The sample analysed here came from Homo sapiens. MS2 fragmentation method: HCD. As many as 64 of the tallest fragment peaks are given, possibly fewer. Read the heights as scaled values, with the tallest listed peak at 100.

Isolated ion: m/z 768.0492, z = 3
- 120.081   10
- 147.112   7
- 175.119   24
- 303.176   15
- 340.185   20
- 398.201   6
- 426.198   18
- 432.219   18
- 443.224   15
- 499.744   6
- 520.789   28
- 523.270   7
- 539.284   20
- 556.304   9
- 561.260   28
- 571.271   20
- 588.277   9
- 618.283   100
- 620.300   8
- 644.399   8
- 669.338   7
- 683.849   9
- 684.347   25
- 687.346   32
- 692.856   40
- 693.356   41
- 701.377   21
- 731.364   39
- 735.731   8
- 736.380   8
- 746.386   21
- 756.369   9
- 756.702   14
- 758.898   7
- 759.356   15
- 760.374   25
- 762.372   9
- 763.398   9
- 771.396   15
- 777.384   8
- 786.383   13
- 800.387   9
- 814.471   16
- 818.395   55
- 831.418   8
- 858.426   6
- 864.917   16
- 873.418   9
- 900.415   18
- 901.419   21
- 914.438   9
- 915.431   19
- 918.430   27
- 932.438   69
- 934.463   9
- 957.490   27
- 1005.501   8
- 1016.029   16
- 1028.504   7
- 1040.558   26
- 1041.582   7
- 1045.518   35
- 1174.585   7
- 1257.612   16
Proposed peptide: QSQVLMSGSPLELNSLGEEQR
Match probability: 0.99
Mods: none
Elemental formula: C95H160N28O36S
Calculated mass: 2301.1271 Da
Mass error: -0.6 ppm
Cleavages seen: 15 of 20
Species: Homo sapiens
Stretches of unproven order: Q1-V4, S7-G8, P10-L11
Explained peaks: y1 = 175.119; y2 = 303.176; int. PLE = 340.185; b4-NH3 = 426.198; y3 = 432.219; b4 = 443.224; y9^2 = 523.270; b5-NH3 = 539.284; b5 = 556.304; y4 = 561.260; y5 = 618.283; b6-H2O = 669.338; y12-H2O^2 = 683.849; y12-NH3^2 = 684.347; b6 = 687.346; y12^2 = 692.856; y12^2+i = 693.356; y6 = 731.364; y13^2 = 736.380; b7-H2O = 756.369; p-NH3^3 = 762.372; y7-H2O = 800.387; y7 = 818.395; y16-H2O^2 = 864.917; b9-H2O = 900.415; b9-NH3 = 901.419; y8-H2O = 914.438; b9 = 918.430; y8 = 932.438; y9-NH3 = 1028.504; y9 = 1045.518; y10 = 1174.585; b12 = 1257.612